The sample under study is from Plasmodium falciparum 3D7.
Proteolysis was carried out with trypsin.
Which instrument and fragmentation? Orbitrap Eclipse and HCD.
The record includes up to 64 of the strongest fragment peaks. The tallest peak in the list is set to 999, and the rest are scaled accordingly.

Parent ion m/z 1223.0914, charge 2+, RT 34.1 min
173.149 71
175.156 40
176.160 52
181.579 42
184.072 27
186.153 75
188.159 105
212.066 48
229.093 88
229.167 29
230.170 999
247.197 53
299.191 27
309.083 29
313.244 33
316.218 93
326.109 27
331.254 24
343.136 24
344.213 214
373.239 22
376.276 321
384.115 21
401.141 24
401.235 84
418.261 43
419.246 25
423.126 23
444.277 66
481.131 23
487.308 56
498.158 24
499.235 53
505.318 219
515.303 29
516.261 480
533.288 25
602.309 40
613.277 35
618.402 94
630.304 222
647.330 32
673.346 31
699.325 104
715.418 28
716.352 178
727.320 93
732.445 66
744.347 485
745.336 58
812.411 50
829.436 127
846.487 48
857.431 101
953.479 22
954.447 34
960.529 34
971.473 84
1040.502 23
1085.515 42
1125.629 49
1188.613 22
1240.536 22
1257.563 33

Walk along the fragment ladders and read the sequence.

The 2+ precursor at m/z 1223.0914 corresponds to a neutral mass of 2444.168 Da.

y ladder as read from the C-terminus, with water plus a proton (19.018) as the base:
y1 376.276: +357.258 = K(+229.16)
y2 505.318: +129.042 = E
y3 618.402: +113.084 = L/I
y4 732.445: +114.043 = N
y5 846.487: +114.042 = N
y6 960.529: +114.042 = N
y8 1188.613: +228.084 = maybe M + P, or N + N; order not shown
Step from the final y ion to the whole peptide (MH+): 1256.56 = a gap, not read here

b ions: N-terminus first, starting mass one proton (1.007):
b1 344.213: +343.206 = N with the terminal +229.16
b2 401.235: +57.022 = G
b3 516.261: +115.026 = D
b4 630.304: +114.043 = N
b5 744.347: +114.043 = N
b6 857.431: +113.084 = L/I
b7 971.473: +114.042 = N
b8 1085.515: +114.042 = N
b10 1257.563: +172.048 = maybe D + G; order not shown

What the steps support is (tmt)-NGDNNLNN{172.048}{228.084}NNNLEK(tmt); they leave the rest open. I and L are not distinguished.

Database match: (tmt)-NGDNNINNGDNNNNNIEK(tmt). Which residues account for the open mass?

Gap 172.048 -> GD (172.048)
Gap 228.084 -> NN (228.086)
Total: 2444.168 Da calculated, 2444.168 Da from the precursor.

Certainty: 99%
Annotated peaks: 376.276 -> y1; 505.318 -> y2; 618.402 -> y3; 732.445 -> y4; 846.487 -> y5; 960.529 -> y6; 1188.613 -> y8; 344.213 -> b1; 401.235 -> b2; 516.261 -> b3; 630.304 -> b4; 744.347 -> b5; 857.431 -> b6; 971.473 -> b7; 1085.515 -> b8; 1257.563 -> b10; 487.308 -> y2-H2O; 715.418 -> y4-NH3; 499.235 -> b3-NH3; 613.277 -> b4-NH3; 727.320 -> b5-NH3; 954.447 -> b7-NH3; 1240.536 -> b10-NH3; 316.218 -> a1; 373.239 -> a2; 602.309 -> a4; 716.352 -> a5; 829.436 -> a6; 229.093 -> internal NN; 343.136 -> internal NNN; 401.141 -> internal GDNN; 230.170 -> tag ion